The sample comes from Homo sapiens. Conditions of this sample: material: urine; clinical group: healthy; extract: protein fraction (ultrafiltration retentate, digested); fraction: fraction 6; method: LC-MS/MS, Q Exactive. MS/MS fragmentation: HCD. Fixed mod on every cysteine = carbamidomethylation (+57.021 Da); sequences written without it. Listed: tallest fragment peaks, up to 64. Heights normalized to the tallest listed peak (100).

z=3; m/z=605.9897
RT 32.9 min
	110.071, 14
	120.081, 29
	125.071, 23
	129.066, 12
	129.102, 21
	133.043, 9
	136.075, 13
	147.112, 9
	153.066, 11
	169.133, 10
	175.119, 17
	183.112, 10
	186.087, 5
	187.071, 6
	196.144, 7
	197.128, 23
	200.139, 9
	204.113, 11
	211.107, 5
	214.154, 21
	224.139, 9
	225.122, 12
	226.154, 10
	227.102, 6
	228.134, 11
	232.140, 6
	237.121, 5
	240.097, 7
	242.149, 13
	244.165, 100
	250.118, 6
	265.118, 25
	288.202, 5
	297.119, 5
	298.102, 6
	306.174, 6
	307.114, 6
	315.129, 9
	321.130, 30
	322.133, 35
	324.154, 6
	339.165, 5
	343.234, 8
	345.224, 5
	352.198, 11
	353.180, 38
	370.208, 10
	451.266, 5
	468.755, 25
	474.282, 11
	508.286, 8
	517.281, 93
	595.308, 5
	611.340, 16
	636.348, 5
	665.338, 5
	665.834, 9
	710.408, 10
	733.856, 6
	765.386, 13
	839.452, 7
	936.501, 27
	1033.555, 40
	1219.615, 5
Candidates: {"QLQVQGEPPEVHWLR": "secure"}
Modified residues: none; Molecular formula: C82H126N24O23; Theoretical neutral mass: 1814.9428 Da; Intensity explained: 51%; Backbone bonds with an ion: 11 of 14; Source protein: Tyrosine-protein kinase receptor UFO (AXL, P30530); Position in protein: 57-71; Precursor neutral mass: 1814.947 Da; Order not fixed by the main ion series: Q1-L2, V4-Q5, G6-E7
Annotated peaks: 110.07 [H immonium], 175.12 [y1], 186.09 [internal QG], 187.07 [internal GE], 200.14 [internal QV-CO], 214.15 [a2], 224.14 [b2-H2O], 225.12 [b2-NH3], 227.10 [internal EP], 228.13 [internal QV], 242.15 [b2], 288.20 [y2], 297.12 [internal QGE-H2O], 306.17 [y4++], 315.13 [internal QGE], 324.15 [internal EPP], 352.20 [b3-H2O], 353.18 [b3-NH3], 370.21 [b3], 451.27 [b4-H2O], 468.76 [y7++], 474.28 [y3], 517.28 [y8++], 611.34 [y4], 636.35 [b6-H2O], 665.34 [y11-H2O++], 665.83 [y11-NH3++], 710.41 [y5], 765.39 [b7-H2O], 839.45 [y6], 936.50 [y7], 1033.56 [y8], 1219.62 [y10]